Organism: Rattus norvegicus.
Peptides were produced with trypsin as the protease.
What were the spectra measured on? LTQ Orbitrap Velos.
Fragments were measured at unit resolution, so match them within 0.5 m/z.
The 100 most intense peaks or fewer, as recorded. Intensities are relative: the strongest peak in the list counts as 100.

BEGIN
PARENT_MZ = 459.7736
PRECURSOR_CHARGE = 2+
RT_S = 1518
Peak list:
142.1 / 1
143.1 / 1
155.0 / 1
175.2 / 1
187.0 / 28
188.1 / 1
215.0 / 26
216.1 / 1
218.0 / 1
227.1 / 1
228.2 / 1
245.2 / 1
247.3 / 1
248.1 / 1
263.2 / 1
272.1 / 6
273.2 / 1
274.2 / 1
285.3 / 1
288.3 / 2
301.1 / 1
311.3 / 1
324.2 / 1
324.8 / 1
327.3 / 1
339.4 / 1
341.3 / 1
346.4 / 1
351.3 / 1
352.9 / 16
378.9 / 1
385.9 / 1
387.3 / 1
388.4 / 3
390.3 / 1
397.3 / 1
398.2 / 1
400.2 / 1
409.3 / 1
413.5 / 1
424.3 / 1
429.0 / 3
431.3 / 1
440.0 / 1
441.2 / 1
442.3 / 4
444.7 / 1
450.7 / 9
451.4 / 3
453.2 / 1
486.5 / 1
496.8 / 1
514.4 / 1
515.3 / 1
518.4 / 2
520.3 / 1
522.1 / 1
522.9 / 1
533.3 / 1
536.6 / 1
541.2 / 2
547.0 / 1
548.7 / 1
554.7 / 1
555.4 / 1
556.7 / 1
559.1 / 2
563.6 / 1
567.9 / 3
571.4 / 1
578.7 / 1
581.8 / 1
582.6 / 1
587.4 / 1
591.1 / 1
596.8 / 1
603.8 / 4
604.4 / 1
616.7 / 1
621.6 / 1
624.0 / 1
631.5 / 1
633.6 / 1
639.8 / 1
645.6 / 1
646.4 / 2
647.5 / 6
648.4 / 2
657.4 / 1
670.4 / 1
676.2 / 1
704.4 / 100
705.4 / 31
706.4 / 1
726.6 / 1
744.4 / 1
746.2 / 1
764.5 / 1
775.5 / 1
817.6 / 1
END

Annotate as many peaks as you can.
y5 647.5 | y6 704.4 | y6^2+ 352.9 | b2 215.0 | b3 272.1 | a2 187.0 | p-H2O^2+ 450.7 | y5 13C 648.4 | y6 13C 705.4

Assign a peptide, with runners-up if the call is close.
TLGPYVLR [0.99]

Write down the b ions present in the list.
b2 and b3.

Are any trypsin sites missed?
No missed cleavages.

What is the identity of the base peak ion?
Peak at m/z 704.4, assigned y6: the last 6 residues (GPYVLR), charge 1+.

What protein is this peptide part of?
Retinol-binding protein 3 (Rbp3, G3V8Q4), residues 453 to 460 (shared; other genes: 1).